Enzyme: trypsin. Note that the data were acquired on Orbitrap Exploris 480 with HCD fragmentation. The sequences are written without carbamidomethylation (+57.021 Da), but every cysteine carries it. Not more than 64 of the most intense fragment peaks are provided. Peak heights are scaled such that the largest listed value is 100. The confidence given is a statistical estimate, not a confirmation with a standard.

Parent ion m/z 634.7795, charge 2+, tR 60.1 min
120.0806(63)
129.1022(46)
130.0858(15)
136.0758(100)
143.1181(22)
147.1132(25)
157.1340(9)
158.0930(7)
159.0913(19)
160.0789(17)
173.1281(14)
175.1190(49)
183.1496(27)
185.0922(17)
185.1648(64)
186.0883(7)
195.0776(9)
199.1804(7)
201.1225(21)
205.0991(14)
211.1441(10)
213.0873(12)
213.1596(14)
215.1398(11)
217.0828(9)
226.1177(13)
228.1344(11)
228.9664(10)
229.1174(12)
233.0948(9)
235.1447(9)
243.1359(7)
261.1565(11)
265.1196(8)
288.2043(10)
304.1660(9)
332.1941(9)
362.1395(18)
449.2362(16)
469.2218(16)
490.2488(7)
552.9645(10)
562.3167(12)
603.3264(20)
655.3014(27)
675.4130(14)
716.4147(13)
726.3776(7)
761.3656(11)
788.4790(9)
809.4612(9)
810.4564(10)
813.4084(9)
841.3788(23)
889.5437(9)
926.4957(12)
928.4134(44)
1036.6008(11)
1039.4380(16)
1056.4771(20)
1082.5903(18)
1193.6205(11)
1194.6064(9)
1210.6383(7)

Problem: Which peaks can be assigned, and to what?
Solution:
imm. Y	136.0758
y_1	175.1190
y_6	928.4134
y_4	655.3014
y_5	841.3788
y_7	1056.4771
imm. W	159.0913
a_2	185.0922
y_3	469.2218
y_7-17	1039.4380
b_2	213.0873
b_2-18	195.0776
y_1-17	158.0930

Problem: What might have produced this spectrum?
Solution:
1) DPQSWWYMR (99%)

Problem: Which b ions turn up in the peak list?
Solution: b2.